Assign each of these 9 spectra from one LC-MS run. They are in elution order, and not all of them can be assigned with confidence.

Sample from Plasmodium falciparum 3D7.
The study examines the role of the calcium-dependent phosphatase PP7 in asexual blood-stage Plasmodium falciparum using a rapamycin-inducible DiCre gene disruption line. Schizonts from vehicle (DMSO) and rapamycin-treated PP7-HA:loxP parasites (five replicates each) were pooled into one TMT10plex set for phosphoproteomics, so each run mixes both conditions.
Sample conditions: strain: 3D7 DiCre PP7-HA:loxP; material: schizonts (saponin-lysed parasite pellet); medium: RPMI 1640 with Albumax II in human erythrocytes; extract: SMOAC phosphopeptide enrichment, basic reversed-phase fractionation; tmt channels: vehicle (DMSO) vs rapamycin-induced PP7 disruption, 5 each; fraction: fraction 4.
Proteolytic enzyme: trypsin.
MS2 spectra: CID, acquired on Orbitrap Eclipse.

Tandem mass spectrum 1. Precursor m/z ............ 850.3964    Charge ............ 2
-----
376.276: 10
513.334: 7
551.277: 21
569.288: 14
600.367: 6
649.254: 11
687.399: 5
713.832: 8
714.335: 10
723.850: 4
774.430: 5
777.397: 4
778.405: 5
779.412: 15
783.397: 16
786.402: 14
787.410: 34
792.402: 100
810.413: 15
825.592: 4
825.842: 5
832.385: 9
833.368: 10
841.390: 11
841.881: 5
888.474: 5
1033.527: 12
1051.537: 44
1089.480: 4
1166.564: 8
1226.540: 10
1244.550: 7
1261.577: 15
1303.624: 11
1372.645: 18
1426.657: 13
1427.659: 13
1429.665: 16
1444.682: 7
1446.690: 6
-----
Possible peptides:
1. [+229.1629]-S[+79.9663]HDYNSSSHK[+229.1629]: high
Observed mass: 1698.778 Da
Fragment annotation:
* 376.276 = y1+
* 513.334 = y2+
* 551.277 = b3-H3PO4+
* 600.367 = y3+
* 649.254 = b3+
* 687.399 = y4+
* 714.335 = b4-H3PO4+
* 774.430 = y5+
* 841.390 = p-H2O++
* 841.881 = p-NH3++
* 888.474 = y6+
* 1033.527 = y7-H2O+
* 1051.537 = y7+
* 1089.480 = b8-H3PO4+
* 1166.564 = y8+
* 1226.540 = b9-H3PO4+
* 1303.624 = y9+

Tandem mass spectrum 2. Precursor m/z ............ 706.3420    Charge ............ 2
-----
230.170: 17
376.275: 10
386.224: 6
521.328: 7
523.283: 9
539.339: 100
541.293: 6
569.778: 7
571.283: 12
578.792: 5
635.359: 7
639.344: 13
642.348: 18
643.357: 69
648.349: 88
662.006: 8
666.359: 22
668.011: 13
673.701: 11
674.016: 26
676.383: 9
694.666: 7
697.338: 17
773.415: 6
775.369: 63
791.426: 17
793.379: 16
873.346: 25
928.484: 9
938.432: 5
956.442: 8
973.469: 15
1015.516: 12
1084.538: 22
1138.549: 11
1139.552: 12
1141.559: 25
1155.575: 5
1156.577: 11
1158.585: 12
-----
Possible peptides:
1. [+229.1629]-S[+79.9663]SHHDYK[+229.1629]: fairly high
2. [+229.1629]-SS[+79.9663]HHDYK[+229.1629]: very low
Too few site-determining ions to place the modification firmly.
Observed mass: 1410.669 Da
Fragment annotation for the leading candidate:
* 230.170 = cleaved tag
* 376.275 = y1+
* 386.224 = b2-H3PO4+
* 521.328 = y2-H2O+
* 523.283 = b3-H3PO4+
* 539.339 = y2+
* 697.338 = p-H2O++
* 773.415 = y4-H2O+
* 775.369 = b5-H3PO4+
* 791.426 = y4+
* 873.346 = b5+
* 928.484 = y5+
* 938.432 = b6-H3PO4+
* 1015.516 = y6+

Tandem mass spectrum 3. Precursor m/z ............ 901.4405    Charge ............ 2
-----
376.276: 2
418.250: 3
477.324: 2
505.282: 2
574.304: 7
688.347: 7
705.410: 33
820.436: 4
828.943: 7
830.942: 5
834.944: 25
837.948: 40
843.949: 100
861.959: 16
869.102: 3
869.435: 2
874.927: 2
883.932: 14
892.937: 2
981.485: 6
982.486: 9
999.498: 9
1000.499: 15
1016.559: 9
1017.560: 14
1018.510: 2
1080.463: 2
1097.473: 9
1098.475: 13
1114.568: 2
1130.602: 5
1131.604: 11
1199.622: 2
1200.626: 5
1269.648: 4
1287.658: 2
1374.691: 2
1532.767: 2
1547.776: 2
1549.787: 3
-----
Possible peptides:
1. [+229.1629]-TSSS[+79.9663]NPVDNNTK[+229.1629]: high
Observed mass: 1800.866 Da
Fragment annotation:
* 376.276 = y1+
* 418.250 = b2+
* 477.324 = y2+
* 505.282 = b3+
* 574.304 = b4-H3PO4+
* 688.347 = b5-H3PO4+
* 705.410 = y4+
* 820.436 = y5+
* 999.498 = b8-H3PO4+
* 1016.559 = y7+
* 1097.473 = b8+
* 1130.602 = y8+
* 1199.622 = y9-H3PO4+

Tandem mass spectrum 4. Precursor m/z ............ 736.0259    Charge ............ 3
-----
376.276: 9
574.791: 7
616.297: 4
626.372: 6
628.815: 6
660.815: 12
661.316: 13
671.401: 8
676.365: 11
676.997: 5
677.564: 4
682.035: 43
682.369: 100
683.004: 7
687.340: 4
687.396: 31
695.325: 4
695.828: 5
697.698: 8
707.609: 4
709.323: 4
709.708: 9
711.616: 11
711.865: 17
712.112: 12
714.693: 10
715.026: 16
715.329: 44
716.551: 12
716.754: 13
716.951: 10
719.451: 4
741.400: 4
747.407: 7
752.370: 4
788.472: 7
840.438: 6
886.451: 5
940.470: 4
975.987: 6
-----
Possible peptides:
1. [+229.1629]-SLHM[+15.9949]YRDGDS[+79.9663]ITEK[+229.1629]: fairly high
Observed mass: 2205.056 Da
Fragment annotation:
* 376.276 = y1+
* 574.791 = b7++
* 660.815 = b9++
* 661.316 = b9++ isotope
* 695.325 = b10-H3PO4++
* 695.828 = b10-H3PO4++ isotope
* 714.693 = p-CH4SO+++
* 715.026 = p-CH4SO+++ isotope
* 719.451 = y4+
* 788.472 = y5-H3PO4+
* 886.451 = y5+

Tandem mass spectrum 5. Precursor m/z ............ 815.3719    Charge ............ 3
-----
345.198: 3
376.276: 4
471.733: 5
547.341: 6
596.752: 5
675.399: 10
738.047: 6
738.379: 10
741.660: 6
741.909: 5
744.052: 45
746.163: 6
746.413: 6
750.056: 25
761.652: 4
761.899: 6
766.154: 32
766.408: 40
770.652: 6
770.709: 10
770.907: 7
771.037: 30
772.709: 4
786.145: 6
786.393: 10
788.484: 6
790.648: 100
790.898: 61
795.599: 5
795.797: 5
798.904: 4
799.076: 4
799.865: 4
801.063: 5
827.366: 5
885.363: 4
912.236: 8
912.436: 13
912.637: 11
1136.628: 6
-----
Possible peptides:
1. [+229.1629]-DNRGSS[+79.9663]NS[+79.9663]TSNFIQNGK[+229.1629]: very low
2. [+229.1629]-DNRGS[+79.9663]SNS[+79.9663]TSNFIQNGK[+229.1629]: very low
3. [+229.1629]-DNRGSS[+79.9663]NST[+79.9663]SNFIQNGK[+229.1629]: very low
4. [+229.1629]-DNRGS[+79.9663]SNST[+79.9663]SNFIQNGK[+229.1629]: very low
Too few site-determining ions to place the modification firmly.
Observed mass: 2443.094 Da
Fragment annotation for the leading candidate:
* 345.198 = b1+
* 376.276 = y1+
* 471.733 = b7-H3PO4++
* 547.341 = y3+
* 675.399 = y4+
* 788.484 = y5+
* 885.363 = b13++
* 1136.628 = y8+

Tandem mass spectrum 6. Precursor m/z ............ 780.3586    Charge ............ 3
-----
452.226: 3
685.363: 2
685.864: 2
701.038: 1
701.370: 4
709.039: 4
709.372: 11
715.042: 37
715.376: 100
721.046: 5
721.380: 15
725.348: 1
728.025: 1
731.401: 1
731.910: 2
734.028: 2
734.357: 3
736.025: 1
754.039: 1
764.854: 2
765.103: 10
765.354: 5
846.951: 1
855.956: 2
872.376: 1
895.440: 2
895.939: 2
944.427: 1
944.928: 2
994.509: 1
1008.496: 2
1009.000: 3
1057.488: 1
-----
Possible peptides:
1. [+229.1629]-VNS[+79.9663]FDRK[+229.1629]GS[+79.9663]YDYNR: low
Observed mass: 2338.054 Da
Fragment annotation:
* 452.226 = y3+
* 685.363 = y9-H3PO4++
* 685.864 = y9-H3PO4++ isotope
* 725.348 = y9-H2O++
* 734.357 = y9++
* 872.376 = b5+
* 895.440 = b11-H3PO4++
* 895.939 = b11-H3PO4++ isotope
* 944.427 = b11++
* 944.928 = b11++ isotope

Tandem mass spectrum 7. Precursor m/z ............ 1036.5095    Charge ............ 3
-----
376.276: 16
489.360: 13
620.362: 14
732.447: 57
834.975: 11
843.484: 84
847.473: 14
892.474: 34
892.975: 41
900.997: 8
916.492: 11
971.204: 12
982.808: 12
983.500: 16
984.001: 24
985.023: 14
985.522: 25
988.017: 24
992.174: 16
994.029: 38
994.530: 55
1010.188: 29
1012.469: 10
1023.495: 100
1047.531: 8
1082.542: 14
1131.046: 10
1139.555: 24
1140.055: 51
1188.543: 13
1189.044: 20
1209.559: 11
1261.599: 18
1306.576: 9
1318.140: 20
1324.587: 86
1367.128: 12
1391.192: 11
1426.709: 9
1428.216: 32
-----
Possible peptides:
1. [+229.1629]-YGGISSNDGEDGNIK[+229.1629]QS[+79.9663]DNEIK[+229.1629]: fairly high
Observed mass: 3106.507 Da
Fragment annotation:
* 376.276 = y1+
* 489.360 = y2+
* 620.362 = b4+
* 732.447 = y4+
* 843.484 = y11-H3PO4++
* 847.473 = y5+
* 892.474 = y11++
* 892.975 = y11++ isotope
* 900.997 = y12-H3PO4++
* 916.492 = y6-H3PO4+
* 983.500 = b15++
* 984.001 = b15++ isotope
* 994.029 = y14-H3PO4++
* 994.530 = y14-H3PO4++ isotope
* 1023.495 = b8+
* 1047.531 = b16++
* 1139.555 = b18-H3PO4++
* 1140.055 = b18-H3PO4++ isotope
* 1188.543 = b18++
* 1189.044 = b18++ isotope
* 1209.559 = b10+
* 1306.576 = b11-H2O+
* 1324.587 = b11+

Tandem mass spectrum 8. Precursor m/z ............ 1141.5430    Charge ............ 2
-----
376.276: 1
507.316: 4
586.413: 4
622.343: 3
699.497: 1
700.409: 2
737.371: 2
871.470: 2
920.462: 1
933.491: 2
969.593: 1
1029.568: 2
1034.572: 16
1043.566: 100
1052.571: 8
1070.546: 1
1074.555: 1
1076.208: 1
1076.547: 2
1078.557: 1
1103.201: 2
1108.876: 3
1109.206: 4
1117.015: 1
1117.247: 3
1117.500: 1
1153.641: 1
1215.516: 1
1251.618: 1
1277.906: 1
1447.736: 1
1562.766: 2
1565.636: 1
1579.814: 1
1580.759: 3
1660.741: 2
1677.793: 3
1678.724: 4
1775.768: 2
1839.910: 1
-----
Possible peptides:
1. [+229.1629]-DIIEIRS[+79.9663]DLT[+79.9663]DDMK[+229.1629]: high
Observed mass: 2281.071 Da
Fragment annotation:
* 376.276 = y1+
* 507.316 = y2+
* 622.343 = y3+
* 700.409 = b4+
* 737.371 = y4+
* 920.462 = y13-H3PO4++
* 933.491 = y6-H3PO4+
* 969.593 = b6+
* 1153.641 = b8-H3PO4+
* 1215.516 = y8-H3PO4+
* 1251.618 = b8+
* 1447.736 = b10-H3PO4+
* 1562.766 = b11-H3PO4+
* 1660.741 = b11+
* 1677.793 = b12-H3PO4+
* 1775.768 = b12+
* 1839.910 = y13-H3PO4+

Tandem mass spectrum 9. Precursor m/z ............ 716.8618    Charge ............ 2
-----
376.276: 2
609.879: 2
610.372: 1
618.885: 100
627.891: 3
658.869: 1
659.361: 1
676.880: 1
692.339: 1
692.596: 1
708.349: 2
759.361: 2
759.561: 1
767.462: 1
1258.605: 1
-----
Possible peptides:
1. [+229.1629]-IQLNS[+79.9663]S[+79.9663]LIR: fairly high
Observed mass: 1431.709 Da
Fragment annotation:
* 708.349 = p-NH3++
* 767.462 = b5-H3PO4+
* 1258.605 = b8+